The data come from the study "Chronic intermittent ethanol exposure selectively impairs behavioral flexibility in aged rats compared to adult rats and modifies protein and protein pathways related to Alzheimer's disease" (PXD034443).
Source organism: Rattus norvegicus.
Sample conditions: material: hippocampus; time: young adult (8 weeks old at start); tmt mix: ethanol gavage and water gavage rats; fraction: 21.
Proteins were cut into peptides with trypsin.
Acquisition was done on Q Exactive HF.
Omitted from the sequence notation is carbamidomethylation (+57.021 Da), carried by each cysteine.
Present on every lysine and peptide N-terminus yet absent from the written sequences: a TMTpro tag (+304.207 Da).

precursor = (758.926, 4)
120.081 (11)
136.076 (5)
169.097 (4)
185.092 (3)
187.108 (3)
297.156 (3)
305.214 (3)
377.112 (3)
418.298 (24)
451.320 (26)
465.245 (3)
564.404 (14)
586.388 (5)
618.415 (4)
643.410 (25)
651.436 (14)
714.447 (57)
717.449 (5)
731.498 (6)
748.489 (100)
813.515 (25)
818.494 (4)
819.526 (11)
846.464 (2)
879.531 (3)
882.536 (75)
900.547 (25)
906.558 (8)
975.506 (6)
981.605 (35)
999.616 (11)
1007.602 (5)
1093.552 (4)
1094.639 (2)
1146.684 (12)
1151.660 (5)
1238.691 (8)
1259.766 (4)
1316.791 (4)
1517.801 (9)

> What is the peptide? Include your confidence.
1. IPAGAVSVFLGYTDVSGSTSAPSLK (99%)

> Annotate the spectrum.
[(120.081, "immonium F"), (136.076, "immonium Y"), (169.097, "int. PA"), (185.092, "int. PS"), (187.108, "int. VS"), (297.156, "int. PAGA"), (305.214, "intact tag"), (418.298, "b1"), (451.320, "y1"), (564.404, "y2"), (586.388, "b3"), (643.410, "b4"), (651.436, "y3"), (714.447, "b5"), (748.489, "y4"), (813.515, "b6"), (819.526, "y5"), (882.536, "b7-18"), (900.547, "b7"), (906.558, "y6"), (981.605, "b8-18"), (999.616, "b8"), (1007.602, "y7"), (1094.639, "y8"), (1146.684, "b9"), (1151.660, "y9"), (1238.691, "y10"), (1259.766, "b10"), (1316.791, "b11")]

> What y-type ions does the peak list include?
y1, y2, y3, y4, y5, y6, y7, y8, y9 and y10.